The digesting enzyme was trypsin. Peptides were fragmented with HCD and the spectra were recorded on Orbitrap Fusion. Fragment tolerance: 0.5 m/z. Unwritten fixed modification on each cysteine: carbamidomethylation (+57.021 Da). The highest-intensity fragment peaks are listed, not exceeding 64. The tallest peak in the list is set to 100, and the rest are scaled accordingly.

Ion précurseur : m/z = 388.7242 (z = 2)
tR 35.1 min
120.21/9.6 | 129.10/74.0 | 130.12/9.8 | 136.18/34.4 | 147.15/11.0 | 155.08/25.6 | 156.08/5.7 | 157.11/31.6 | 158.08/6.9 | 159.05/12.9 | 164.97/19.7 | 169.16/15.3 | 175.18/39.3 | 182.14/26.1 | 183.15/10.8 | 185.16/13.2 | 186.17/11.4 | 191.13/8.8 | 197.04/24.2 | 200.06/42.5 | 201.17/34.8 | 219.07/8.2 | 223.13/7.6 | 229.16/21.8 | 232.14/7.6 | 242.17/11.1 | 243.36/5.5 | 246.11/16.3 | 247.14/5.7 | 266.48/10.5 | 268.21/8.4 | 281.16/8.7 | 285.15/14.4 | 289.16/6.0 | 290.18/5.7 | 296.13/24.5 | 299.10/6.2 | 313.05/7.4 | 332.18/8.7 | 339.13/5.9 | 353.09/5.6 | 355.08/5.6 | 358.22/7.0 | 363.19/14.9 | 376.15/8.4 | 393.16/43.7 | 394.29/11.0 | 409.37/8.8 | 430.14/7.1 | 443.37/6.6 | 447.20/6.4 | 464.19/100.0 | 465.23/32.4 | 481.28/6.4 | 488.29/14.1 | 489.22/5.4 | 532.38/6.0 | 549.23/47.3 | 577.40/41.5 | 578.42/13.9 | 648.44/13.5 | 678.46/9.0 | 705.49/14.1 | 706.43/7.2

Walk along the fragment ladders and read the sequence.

The precursor's neutral mass is 775.434 Da, given m/z 388.7242 and charge 2+.

Here is the y series, read from the C-terminus and starting from water plus a proton (19.018):
y1 175.18: +156.16 = R
y2 246.11: +70.93 = A
y3 393.16: +147.05 = F
y4 464.19: +71.03 = A
y5 577.40: +113.21 = L/I
y6 648.44: +71.04 = A
y7 705.49: +57.05 = G
Mass difference, last y ion to MH+: 70.95 = A

b fragments, read from the N-terminus, starting with one proton (1.007):
b ion 129.10: +128.09 = a gap (could be K/Q, or A + G, in either order)
b ion 200.06: +70.96 = A
b ion 313.05: +112.99 = L/I

Result: AGALAFAR, 775.434 Da (calculated). These steps cannot tell L from I.

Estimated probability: 90%
Also possible: AGAIAFAR (prob. 10%)
Identified fragments (best match): 464.19 -> y4 | 129.10 -> b2 | 393.16 -> y3 | 200.06 -> b3 | 577.40 -> y5 | 175.18 -> y1 | 465.23 -> y4 M+1 | 157.11 -> y1-H2O | 182.14 -> b3-H2O | 229.16 -> y2-NH3 | 246.11 -> y2 | 705.49 -> y7 | 578.42 -> y5 M+1 | 648.44 -> y6 | 394.29 -> y3 M+1 | 120.21 -> Imm-F | 376.15 -> y3-NH3 | 313.05 -> b4 | 706.43 -> y7 M+1 | 447.20 -> y4-NH3 | 289.16 -> y5++